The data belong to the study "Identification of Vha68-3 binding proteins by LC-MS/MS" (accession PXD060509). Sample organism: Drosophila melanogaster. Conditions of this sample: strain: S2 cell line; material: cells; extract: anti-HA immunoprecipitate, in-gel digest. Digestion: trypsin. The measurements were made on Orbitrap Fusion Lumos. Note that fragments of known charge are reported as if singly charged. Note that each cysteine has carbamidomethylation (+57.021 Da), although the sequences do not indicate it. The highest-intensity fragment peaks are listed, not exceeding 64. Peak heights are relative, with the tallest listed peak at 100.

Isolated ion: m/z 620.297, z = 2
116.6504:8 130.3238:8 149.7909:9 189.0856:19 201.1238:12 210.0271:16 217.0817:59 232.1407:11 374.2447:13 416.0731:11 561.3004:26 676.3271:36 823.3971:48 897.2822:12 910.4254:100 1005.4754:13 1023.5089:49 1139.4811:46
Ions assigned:
232.1407  y2 +GR
561.3004  y5 +SIE
676.3271  y6 +D
823.3971  y7 +F
910.4254  y8 +S
1023.5089  y9 +L
217.0817  b2 +SE
189.0856  a2
201.1238  internal LS
Candidates: {"SELSFDSIEGR": 0.99}
Modified residues: none
Formula: C52H82N14O21
Explained intensity: 73%
Bond coverage: 6 of 10
Residues whose order the peaks leave open: S1-E2, S7-E9, G10-R11